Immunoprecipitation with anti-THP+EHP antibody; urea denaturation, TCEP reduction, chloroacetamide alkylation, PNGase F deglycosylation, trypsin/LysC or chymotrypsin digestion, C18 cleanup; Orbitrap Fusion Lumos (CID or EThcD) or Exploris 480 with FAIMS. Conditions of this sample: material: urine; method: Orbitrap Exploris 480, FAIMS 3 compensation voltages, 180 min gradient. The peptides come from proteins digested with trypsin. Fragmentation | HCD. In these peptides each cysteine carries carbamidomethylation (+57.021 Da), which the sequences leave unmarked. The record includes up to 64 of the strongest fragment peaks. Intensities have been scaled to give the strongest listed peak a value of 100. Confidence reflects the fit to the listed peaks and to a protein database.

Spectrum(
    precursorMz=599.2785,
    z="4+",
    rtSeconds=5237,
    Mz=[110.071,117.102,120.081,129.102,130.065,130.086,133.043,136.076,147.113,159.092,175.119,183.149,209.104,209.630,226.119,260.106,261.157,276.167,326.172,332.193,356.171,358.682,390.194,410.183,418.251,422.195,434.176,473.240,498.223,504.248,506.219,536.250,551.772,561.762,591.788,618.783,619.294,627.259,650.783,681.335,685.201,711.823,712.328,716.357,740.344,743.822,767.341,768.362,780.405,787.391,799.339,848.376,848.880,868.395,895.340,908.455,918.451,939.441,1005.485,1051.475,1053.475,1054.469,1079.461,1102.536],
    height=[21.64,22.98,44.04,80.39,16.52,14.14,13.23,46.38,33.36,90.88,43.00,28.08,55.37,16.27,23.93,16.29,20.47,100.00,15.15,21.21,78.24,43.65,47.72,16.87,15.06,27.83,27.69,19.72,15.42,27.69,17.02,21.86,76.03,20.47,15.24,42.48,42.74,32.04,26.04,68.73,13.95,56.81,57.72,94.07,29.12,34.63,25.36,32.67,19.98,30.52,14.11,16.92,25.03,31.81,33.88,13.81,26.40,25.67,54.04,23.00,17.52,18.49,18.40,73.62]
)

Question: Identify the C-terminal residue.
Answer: Arginine [R].

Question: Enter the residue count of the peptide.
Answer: Number of residues: 19.

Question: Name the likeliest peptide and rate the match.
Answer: {"AHFPLDVQWNDLDYM(+15.99)DSRR": 0.99}

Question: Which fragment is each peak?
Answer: 110.07 is Imm-H; 120.08 is Imm-F; 136.08 is Imm-Y; 159.09 is Imm-W; 175.12 is y1; 209.10 is b2; 209.63 is y3++; 326.17 is int(PLD); 356.17 is b3; 390.19 is y6-CH4SO++; 418.25 is y3; 422.20 is y6++; 473.24 is int(FPLD); 504.25 is y8-CH4SO++; 536.25 is y8++; 618.78 is y10-CH4SO++; 650.78 is y10++; 681.34 is b6; 711.82 is y11-CH4SO++; 712.33 is y11-CH4SO++ M+1; 743.82 is y11++; 780.41 is b7; 799.34 is y12-NH3++; 848.38 is y13-H2O++; 848.88 is y13-H2O++ M+1; 908.46 is b8; 1053.48 is y8-H2O; 1054.47 is y8-NH3

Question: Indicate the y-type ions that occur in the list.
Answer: y1, y3, y6, y8, y10 and y11.

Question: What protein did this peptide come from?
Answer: Lysosomal alpha-glucosidase (GAA, P10253), residues 394 to 412.